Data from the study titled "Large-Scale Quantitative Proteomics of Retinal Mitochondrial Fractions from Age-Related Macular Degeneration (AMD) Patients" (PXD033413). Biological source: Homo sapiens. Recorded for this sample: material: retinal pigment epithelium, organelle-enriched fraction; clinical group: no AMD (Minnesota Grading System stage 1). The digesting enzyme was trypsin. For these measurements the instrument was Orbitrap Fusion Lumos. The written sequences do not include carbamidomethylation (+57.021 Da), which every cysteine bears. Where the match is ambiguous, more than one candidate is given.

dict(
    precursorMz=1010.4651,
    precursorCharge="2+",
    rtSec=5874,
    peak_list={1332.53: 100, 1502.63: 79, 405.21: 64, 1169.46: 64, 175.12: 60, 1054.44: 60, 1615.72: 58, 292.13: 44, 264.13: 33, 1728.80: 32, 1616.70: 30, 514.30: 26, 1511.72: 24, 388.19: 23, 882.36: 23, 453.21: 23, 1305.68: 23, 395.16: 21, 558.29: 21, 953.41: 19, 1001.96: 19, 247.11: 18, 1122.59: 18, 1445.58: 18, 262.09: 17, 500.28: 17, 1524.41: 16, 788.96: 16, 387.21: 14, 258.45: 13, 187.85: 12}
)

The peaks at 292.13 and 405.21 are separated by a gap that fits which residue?
Gap: 113.08 | Match: leucine or isoleucine (L/I) | Residue mass: 113.08

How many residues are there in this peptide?
Its length is 17 residues.

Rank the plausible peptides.
  QYLLGLYDTAGQEDYDR (firm, 99%)

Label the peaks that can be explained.
y1 175.12 | y3 453.21 | y7 882.36 | y9 1054.44 | y10 1169.46 | y11 1332.53 | y13 1502.63 | y14 1615.72 | y15 1728.80 | b2 292.13 | b3 405.21 | b3-H2O 387.21 | b3-NH3 388.19 | b5-NH3 558.29 | a2 264.13 | prec-NH3(2+) 1001.96